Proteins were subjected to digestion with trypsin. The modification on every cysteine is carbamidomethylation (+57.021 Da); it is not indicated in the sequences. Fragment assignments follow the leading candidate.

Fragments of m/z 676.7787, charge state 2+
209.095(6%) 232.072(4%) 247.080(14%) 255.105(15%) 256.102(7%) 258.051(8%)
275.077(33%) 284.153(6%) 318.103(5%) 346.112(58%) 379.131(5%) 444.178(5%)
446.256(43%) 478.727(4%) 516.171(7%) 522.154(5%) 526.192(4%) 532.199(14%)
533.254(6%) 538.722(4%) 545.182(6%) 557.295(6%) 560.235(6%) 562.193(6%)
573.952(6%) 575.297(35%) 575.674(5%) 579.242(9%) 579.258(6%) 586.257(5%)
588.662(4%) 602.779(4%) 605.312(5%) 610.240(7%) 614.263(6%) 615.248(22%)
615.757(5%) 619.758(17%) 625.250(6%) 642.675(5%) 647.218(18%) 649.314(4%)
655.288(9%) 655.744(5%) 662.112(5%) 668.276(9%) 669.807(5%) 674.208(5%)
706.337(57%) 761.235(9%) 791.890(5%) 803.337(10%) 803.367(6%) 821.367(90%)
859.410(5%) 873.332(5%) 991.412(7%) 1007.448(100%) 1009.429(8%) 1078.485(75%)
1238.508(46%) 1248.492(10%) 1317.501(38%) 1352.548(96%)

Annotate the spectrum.
446.256  y4
575.297  y5
706.337  y6
821.367  y7
1007.448  y8
1078.485  y9
1238.508  y10
619.758  y10++
275.077  b2
346.112  b3
532.199  b4
647.218  b5
557.295  y5-H2O
803.367  y7-H2O
258.051  b2-NH3
761.235  b6-NH3
247.080  a2
668.276  precursor-NH3++
1352.548  precursor
232.072  int. CA
562.193  int. WDME

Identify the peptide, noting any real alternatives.
#1 NCAWDMEGLEK - 99%